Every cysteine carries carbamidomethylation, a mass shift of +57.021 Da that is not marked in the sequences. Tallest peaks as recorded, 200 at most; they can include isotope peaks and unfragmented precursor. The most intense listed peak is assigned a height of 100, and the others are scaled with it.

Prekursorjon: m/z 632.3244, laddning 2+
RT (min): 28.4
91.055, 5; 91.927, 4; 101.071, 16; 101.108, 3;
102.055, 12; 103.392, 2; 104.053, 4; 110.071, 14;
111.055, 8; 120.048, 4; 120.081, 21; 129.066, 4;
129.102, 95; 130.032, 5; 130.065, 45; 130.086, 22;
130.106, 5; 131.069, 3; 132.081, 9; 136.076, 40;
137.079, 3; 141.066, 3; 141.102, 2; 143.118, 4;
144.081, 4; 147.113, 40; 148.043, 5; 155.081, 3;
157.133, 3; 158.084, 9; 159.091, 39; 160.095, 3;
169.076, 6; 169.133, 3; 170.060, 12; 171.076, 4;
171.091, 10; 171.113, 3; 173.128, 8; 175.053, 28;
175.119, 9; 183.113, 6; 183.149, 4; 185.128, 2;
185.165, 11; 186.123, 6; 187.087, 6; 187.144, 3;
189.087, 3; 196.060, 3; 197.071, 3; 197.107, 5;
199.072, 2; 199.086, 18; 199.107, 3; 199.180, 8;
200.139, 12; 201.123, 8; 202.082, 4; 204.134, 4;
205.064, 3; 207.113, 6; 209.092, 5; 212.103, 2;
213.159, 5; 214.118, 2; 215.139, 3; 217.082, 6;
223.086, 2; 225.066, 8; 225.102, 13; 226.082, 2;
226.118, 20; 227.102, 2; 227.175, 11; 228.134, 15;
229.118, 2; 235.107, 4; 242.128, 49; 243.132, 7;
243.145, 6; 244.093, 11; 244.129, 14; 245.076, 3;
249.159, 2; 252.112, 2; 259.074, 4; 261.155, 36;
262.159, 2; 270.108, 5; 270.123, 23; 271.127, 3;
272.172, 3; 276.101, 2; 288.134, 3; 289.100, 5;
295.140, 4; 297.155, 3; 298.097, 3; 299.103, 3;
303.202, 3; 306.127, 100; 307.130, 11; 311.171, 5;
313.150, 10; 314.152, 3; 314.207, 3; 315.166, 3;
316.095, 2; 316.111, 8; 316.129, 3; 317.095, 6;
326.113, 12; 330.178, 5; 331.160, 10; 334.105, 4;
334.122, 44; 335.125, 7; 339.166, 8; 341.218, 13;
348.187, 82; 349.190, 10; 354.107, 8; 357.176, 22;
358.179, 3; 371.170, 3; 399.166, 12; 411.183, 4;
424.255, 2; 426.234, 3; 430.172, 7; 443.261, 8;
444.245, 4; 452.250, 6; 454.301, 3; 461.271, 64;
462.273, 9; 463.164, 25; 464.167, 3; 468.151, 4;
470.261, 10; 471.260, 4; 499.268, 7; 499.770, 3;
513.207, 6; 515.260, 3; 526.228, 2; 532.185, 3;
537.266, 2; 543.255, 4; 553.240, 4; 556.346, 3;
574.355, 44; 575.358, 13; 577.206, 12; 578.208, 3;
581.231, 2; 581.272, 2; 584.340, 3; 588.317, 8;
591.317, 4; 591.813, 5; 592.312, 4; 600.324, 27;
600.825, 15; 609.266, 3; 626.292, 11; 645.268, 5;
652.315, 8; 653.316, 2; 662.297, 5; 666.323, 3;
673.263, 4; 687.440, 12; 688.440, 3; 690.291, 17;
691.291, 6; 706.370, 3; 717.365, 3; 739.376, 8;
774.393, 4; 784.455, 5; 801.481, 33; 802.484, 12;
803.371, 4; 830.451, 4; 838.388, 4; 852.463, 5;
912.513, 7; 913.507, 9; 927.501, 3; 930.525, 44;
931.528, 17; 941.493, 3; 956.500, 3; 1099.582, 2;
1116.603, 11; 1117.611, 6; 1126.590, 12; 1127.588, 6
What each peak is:
- 147.113: y(1)
- 261.155: y(2)
- 348.187: y(3)
- 461.271: y(4)
- 574.355: y(5)
- 687.440: y(6)
- 801.481: y(7)
- 930.525: y(8)
- 1116.603: y(9)
- 334.122: b(2)
- 463.164: b(3)
- 577.206: b(4)
- 690.291: b(5)
- 803.371: b(6)
- 129.102: y(1)-H2O
- 130.086: y(1)-NH3
- 243.145: y(2)-H2O
- 244.129: y(2)-NH3
- 330.178: y(3)-H2O
- 331.160: y(3)-NH3
- 443.261: y(4)-H2O
- 444.245: y(4)-NH3
- 556.346: y(5)-H2O
- 784.455: y(7)-NH3
- 912.513: y(8)-H2O
- 1099.582: y(9)-NH3
- 270.123: b(2)-CH4SO
- 316.111: b(2)-H2O
- 399.166: b(3)-CH4SO
- 513.207: b(4)-CH4SO
- 626.292: b(5)-CH4SO
- 673.263: b(5)-NH3
- 739.376: b(6)-CH4SO
- 852.463: b(7)-CH4SO
- 120.048: a(1)
- 306.127: a(2)
- 662.297: a(5)
- 600.324: prec-CH4SO 2+
- 173.128: internal-LS-CO
- 183.113: internal-LS-H2O
- 199.180: internal-II-CO
- 200.139: internal-NI-CO
- 201.123: internal-LS
- 202.082: internal-SN
- 226.082: internal-EN-H2O
- 227.175: internal-II
- 228.134: internal-NI
- 244.093: internal-EN
- 288.134: internal-WE-CO
- 297.155: internal-LSN-H2O
- 314.207: internal-ILS
- 315.166: internal-LSN
- 316.129: internal-WE
- 339.166: internal-ENI-H2O
- 341.218: internal-NII
- 357.176: internal-ENI
- 430.172: internal-WEN
- 454.301: internal-NIIL
- 470.261: internal-ENII
- 543.255: internal-WENI
- 101.108: Imm-K
- 102.055: Imm-E
- 104.053: Imm-M
- 159.091: Imm-W
- 160.095: Imm-W isotope
- 262.159: y(2) isotope
- 271.127: b(2)-CH4SO isotope
- 307.130: a(2) isotope
- 335.125: b(2) isotope
- 349.190: y(3) isotope
- 358.179: internal-ENI isotope
- 462.273: y(4) isotope
- 464.167: b(3) isotope
- 471.260: internal-ENII isotope
- 575.358: y(5) isotope
- 578.208: b(4) isotope
- 600.825: prec-CH4SO 2+ isotope
- 688.440: y(6) isotope
- 691.291: b(5) isotope
- 802.484: y(7) isotope
- 931.528: y(8) isotope
- 1117.611: y(9) isotope
First choice: M[+15.9949]WENIILSNK (99%)
Theoretical neutral mass: 1262.6329 Da; Error: +1.1 ppm; Explained intensity: 62%; Bonds covered: 9 of 9; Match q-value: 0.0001; Protein match: Prephenate dehydrogenase (Cthe_1796, A3DGD8); Location: 231-240; Residues whose order the peaks leave open: none

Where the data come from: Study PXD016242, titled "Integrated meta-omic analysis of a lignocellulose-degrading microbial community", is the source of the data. The sample: organism: SEM1b microbial consortium (Ruminiclostridium thermocellum, Coprothermobacter proteolyticus, Methanothermobacter thermautotrophicus and others); material: cells from culture; medium: spruce cellulose medium; time: 13 h. Proteolysis was carried out with trypsin. The instrument was Q Exactive, and the fragmentation method was HCD.